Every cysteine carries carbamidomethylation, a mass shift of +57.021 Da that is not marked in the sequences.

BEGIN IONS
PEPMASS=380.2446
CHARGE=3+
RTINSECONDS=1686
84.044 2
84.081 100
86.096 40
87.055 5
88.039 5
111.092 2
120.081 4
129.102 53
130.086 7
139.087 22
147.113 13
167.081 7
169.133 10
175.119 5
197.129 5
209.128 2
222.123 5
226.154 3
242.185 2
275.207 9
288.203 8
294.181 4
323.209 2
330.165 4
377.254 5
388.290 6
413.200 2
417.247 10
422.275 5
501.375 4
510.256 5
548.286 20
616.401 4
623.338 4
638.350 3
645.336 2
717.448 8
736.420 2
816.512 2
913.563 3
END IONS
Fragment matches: y1+ +K at 147.113; y2+ +K at 275.207; y3+ +I at 388.290; y4+ +L at 501.375; y5+ +D at 616.401; y6+ +T at 717.448; y7+ +V at 816.512; y8+ +P at 913.563; b2+ +KP at 226.154; b3+ +P at 323.209; b4+ +V at 422.275; b6+ +TD at 638.350; y1-H2O+ at 129.102; y1-NH3+ at 130.086; b2-NH3+ at 209.128; int. PPV at 294.181; int. TDL at 330.165; int. PVTD at 413.200; int. PPVTD at 510.256; int. PPVTDL at 623.338; imm(K-NH3) at 84.081; imm(L/I) at 86.096; imm(D) at 88.039
Ranked matches:
1. KPPVTDLIKK, 0.99
Mods: none
Elemental formula: C53H95N13O14
Calculated monoisotopic mass: 1137.7121 Da
Bonds covered: 8 of 9
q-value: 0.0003
Protein match: Large ribosomal subunit protein uL11 (rplK, P66052)
Position in protein: 72-81
Organism: Helicobacter pylori
Measured neutral mass: 1137.712 Da
Residues whose order the peaks leave open: K1-P2

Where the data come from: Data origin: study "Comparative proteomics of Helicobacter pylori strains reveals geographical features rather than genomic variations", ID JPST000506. Recorded for this sample: organism: Helicobacter pylori. The peptides come from proteins digested with trypsin.